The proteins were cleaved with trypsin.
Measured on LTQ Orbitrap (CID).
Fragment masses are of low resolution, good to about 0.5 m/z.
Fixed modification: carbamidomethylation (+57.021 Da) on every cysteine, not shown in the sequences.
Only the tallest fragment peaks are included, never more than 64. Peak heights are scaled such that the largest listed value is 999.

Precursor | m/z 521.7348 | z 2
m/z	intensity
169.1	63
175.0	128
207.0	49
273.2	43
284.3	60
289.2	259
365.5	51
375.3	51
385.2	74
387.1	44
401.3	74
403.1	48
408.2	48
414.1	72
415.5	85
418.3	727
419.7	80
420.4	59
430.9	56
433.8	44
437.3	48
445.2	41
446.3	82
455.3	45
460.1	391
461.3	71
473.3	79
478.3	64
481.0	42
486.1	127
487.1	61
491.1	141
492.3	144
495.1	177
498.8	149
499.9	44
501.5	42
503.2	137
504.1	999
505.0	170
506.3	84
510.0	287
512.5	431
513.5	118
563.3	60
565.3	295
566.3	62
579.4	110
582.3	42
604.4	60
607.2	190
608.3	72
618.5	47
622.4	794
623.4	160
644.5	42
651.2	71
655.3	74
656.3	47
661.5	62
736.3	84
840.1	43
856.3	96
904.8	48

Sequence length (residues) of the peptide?
A total of 9 residues.

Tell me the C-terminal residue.
Arginine, symbol R.

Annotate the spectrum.
| m/z | ion |
|---|---|
| 175.0 | y1 |
| 289.2 | y2 |
| 418.3 | y3 |
| 565.3 | y4 |
| 622.4 | y5 |
| 856.3 | y7 |
| 478.3 | b5 |
| 401.3 | y3-NH3 |
| 604.4 | y5-H2O |
| 169.1 | b2-H2O |
| 460.1 | b5-H2O |
| 607.2 | b6-H2O |
| 736.3 | b7-H2O |
| 512.5 | prec-H2O++ |
| 461.3 | b5-H2O iso1 |
| 566.3 | y4 iso1 |
| 608.3 | b6-H2O iso1 |
| 623.4 | y5 iso1 |

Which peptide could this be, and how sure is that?
EGSFGFENR - 99%

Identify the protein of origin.
Probable eukaryotic initiation factor 4A (Tb09.211.3510, Q38DF6), residues 96 to 104.

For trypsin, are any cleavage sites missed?
None present.

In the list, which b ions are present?
b5.